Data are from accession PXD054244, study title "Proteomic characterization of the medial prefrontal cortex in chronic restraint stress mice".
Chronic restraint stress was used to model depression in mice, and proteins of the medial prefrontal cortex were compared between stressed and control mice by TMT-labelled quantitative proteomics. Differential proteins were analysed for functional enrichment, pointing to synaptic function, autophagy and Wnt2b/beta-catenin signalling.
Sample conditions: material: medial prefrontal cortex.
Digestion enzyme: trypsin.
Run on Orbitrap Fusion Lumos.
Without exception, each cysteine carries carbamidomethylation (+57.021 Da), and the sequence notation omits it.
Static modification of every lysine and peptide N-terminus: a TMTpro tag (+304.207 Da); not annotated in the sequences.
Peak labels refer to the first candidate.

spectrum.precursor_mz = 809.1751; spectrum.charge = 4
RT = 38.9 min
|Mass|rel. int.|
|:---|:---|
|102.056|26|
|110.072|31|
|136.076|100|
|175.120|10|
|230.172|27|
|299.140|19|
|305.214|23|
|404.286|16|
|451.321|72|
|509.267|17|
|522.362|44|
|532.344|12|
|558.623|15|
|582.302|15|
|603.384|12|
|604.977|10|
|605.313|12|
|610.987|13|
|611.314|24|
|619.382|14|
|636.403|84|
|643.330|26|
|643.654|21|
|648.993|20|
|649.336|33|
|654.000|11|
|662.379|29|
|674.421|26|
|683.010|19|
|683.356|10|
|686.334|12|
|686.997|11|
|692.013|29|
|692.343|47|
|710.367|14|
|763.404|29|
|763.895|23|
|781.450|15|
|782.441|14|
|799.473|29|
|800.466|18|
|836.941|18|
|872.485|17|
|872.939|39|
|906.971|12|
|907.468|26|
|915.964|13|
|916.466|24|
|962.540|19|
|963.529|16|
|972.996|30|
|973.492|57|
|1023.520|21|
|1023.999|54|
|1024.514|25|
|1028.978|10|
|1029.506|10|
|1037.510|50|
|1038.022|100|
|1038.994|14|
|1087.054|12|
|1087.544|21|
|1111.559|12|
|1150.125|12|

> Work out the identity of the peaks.
451.321 -> y1, 522.362 -> y2, 636.403 -> y3, 799.473 -> y4, 962.540 -> y5, 404.286 -> b1, 532.344 -> b2, 603.384 -> b3, 674.421 -> b4, 763.404 -> b10²⁺, 509.267 -> b10³⁺, 836.941 -> b11²⁺, 915.964 -> b13²⁺, 610.987 -> b13³⁺, 972.996 -> b14²⁺, 648.993 -> b14³⁺, 1037.510 -> b15²⁺, 692.013 -> b15³⁺, 1087.054 -> b16²⁺, 619.382 -> y3-NH3, 782.441 -> y4-NH3, 906.971 -> b13-H2O²⁺, 907.468 -> b13-NH3²⁺, 1028.978 -> b15-NH3²⁺, 102.056 -> Imm-E, 110.072 -> Imm-H, 136.076 -> Imm-Y, 692.343 -> b15³⁺ 13C, 916.466 -> b13²⁺ 13C, 973.492 -> b14²⁺ 13C

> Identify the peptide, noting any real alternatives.
VQAAHQWREDFASNEVVYYNAK, secure

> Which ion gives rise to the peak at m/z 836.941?
m/z 836.941 is labelled b11²⁺, which refers to the first 11 residues (VQAAHQWREDF), charge 2+.

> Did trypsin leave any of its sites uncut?
It contains 1, located after R8.

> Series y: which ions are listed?
y1, y2, y3, y4 and y5.